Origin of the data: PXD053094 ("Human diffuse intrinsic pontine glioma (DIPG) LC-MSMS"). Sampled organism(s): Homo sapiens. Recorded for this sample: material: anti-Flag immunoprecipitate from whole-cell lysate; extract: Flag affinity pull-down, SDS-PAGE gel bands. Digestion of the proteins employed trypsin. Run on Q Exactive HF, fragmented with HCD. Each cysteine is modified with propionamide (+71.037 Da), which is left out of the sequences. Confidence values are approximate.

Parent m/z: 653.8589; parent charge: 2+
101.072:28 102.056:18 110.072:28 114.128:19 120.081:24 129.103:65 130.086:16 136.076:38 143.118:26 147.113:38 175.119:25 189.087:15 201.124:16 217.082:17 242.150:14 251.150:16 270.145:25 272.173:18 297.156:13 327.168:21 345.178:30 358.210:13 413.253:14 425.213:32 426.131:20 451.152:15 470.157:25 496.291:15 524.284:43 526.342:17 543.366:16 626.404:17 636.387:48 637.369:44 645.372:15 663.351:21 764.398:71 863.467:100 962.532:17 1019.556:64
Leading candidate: SSLGVVTCGSVVK, probability 99%
Precursor mass error: +5.4 ppm; Matched intensity: 42%; Bond coverage: 6 of 12; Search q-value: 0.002; Species: Homo sapiens; Residues whose order the peaks leave open: S1-L3, C8-V12
Peak identities: 129.103 = y1-H2O+ | 130.086 = y1-NH3+ | 147.113 = y1+ | 270.145 = b3-H2O+ | 327.168 = b4-H2O+ | 345.178 = b4+ | 663.351 = y6+ | 764.398 = y7+ | 863.467 = y8+ | 962.532 = y9+ | 1019.556 = y10+